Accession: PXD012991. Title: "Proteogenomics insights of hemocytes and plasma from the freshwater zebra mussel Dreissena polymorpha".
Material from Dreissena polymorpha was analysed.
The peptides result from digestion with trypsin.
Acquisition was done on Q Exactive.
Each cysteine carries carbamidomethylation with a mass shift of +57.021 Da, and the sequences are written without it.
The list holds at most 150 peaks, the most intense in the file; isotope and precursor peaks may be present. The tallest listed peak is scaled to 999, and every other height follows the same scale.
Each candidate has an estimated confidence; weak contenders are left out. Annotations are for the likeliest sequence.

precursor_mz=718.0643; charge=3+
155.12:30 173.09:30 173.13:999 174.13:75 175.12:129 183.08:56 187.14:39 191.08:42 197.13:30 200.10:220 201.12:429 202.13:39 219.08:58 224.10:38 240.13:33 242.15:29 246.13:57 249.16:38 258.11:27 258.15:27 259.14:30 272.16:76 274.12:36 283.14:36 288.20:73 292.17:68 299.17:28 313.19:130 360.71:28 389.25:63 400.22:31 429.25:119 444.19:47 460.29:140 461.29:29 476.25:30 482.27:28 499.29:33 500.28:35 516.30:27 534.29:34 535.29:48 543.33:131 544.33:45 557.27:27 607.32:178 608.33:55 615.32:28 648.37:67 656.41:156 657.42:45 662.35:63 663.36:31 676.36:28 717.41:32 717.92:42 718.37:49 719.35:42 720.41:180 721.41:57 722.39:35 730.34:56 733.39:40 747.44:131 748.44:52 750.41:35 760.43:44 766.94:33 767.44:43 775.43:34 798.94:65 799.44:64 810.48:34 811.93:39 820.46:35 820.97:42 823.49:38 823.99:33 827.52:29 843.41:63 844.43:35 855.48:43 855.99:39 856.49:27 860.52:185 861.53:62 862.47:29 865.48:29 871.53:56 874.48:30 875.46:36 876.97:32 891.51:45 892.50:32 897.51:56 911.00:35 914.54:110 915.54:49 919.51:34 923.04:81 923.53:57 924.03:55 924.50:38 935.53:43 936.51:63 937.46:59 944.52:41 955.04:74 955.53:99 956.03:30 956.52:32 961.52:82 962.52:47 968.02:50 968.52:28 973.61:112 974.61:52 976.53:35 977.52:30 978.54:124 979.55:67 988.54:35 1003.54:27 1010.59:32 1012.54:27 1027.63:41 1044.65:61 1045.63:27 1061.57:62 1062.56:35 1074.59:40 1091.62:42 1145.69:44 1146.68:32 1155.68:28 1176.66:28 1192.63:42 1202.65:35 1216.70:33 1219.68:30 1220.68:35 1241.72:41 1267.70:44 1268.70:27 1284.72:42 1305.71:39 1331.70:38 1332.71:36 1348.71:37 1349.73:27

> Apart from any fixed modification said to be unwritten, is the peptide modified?
Yes, the peptide has carbamylation on K12 and oxidation on M14.

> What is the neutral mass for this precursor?
Mass (neutral) 2151.171 Da, computed as (m/z − 1.00728) × 3.

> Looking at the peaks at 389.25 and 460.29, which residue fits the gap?
The gap amounts to 71.04; the matching residue is alanine (A) at residue mass 71.04.

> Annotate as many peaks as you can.
175.12 y1 +R; 288.20 y2 +L; 389.25 y3 +T; 460.29 y4 +A; 607.32 y5 +M(+15.99); 720.41 y6 +L; 360.71 y6++; 891.51 y7 +K(+43.01); 978.54 y8 +S; 1091.62 y9 +L; 1219.68 y10 +Q; 1348.71 y11 +E; 976.53 y16++; 201.12 b2 +TV; 272.16 b3 +A; 400.22 b4 +Q; 676.36 b6 +LY; 1061.57 b9 +KEQ; 543.33 y5-CH4SO; 656.41 y6-CH4SO; 874.48 y7-NH3; 914.54 y8-CH4SO; 961.52 y8-NH3; 1027.63 y9-CH4SO; 1074.59 y9-NH3; 1155.68 y10-CH4SO; 1202.65 y10-NH3; 1284.72 y11-CH4SO; 1331.70 y11-NH3; 811.93 y13-NH3++; 968.02 y16-NH3++; 173.13 a2; 648.37 a6; 173.09 int AT; 191.08 int M(+15.99)A-CO; 200.10 int AQ; 219.08 int M(+15.99)A; 240.13 int KE-H2O; 242.15 int QL; 258.11 int EQ; 258.15 int KE; 259.14 int SK(+43.01); 292.17 int YK; 299.17 int VAQ; 313.19 int AQL; 476.25 int AQLY; 499.29 int KEQL; 500.28 int QLSK(+43.01); 534.29 int LYKE; 174.13 a2 isotope; 202.13 b2 isotope; 461.29 y4 isotope; 544.33 y5-CH4SO isotope; 608.33 y5 isotope; 721.41 y6 isotope; 915.54 y8-CH4SO isotope; 962.52 y8-NH3 isotope; 968.52 y16-NH3++ isotope; 979.55 y8 isotope; 1062.56 b9 isotope; 1220.68 y10 isotope; 1332.71 y11-NH3 isotope

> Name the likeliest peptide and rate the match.
TVAQLYKEQLSK(+43.01)LM(+15.99)ATLR
P(correct): 0.90
Could also be: -

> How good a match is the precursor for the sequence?
The calculated m/z is 718.0647, so the error is -0.5 ppm.

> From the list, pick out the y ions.
y1, y2, y3, y4, y5, y6, y7, y8, y9, y10, y11 and y16.

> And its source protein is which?
Myosin motor domain-containing protein (DPMN_026642, A0A9D4RDQ0), residues 545 to 562.